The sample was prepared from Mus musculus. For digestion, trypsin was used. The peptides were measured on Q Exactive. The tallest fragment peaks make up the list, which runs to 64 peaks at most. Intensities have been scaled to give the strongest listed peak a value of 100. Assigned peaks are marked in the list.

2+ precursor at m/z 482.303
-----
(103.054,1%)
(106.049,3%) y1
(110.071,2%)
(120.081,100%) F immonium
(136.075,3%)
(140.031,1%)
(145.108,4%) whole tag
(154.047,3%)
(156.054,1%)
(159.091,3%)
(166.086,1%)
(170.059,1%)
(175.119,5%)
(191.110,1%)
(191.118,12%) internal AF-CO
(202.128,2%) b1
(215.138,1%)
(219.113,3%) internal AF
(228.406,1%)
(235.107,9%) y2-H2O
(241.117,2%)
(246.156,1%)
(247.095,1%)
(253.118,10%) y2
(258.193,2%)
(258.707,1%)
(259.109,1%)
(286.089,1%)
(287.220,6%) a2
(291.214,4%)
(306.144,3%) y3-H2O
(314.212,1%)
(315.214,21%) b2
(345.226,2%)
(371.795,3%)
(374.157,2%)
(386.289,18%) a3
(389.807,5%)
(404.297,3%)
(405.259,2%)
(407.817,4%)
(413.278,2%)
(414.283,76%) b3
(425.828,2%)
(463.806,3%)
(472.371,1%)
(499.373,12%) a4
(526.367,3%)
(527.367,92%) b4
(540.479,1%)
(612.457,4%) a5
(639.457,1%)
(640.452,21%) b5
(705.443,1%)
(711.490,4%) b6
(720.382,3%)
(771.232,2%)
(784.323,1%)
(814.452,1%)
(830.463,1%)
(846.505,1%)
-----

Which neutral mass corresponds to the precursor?
(m/z − 1.00728) × 2 = 962.591 Da.

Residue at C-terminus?
Residue: serine (S).

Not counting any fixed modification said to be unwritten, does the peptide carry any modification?
Yes. Modification entry: an iTRAQ 4-plex tag on the N-terminus.

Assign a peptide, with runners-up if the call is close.
[+144.1021]-GLVLIAFS (prob. 0.99)

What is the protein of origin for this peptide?
Albumin (Alb, P07724), residues 45 to 52; number of other genes with the same peptide: 1.

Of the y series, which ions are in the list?
y1 and y2.

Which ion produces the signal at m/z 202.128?
You are looking at b1 at m/z 202.128, which corresponds to the first residue (G), charge 1+.

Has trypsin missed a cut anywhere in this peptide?
None present.